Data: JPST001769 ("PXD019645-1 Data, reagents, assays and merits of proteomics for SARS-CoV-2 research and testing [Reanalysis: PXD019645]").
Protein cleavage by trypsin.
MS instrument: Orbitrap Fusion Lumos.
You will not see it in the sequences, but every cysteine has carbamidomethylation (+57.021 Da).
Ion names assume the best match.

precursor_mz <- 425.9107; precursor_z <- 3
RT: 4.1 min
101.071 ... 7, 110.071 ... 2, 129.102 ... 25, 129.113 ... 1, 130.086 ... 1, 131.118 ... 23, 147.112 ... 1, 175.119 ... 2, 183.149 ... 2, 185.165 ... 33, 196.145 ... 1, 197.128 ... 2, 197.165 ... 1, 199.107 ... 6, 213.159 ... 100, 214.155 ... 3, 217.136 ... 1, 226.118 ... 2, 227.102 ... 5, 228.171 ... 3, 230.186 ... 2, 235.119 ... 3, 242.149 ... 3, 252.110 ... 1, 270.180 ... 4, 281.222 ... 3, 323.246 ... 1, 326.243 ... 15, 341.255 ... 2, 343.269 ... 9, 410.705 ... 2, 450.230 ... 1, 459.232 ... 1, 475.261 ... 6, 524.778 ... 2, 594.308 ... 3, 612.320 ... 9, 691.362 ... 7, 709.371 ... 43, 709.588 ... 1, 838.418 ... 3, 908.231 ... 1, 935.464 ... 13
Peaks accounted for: imm(Q) (101.071), imm(H) (110.071), imm(R) (129.113), y1 (175.119), b2 (228.171), b3-H2O (323.246), b3 (341.255), y7-H2O++ (410.705), y8-H2O++ (459.232), y4 (475.261), y9++ (524.778), y5-H2O (594.308), y5 (612.320), y6-H2O (691.362), y6 (709.371), y7 (838.418), y8 (935.464)
Peptide matches:
* VKIPEPHTQAR (confidence 0.99)
Elemental formula: C56H94N18O16; Calculated mass: 1274.7095 Da; Precursor error: +0.6 ppm; Share of listed intensity explained: 30%; Bonds covered: 7 of 10; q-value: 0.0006; Observed mass: 1274.710 Da; Order taken from the database: V1-K2, T8-A10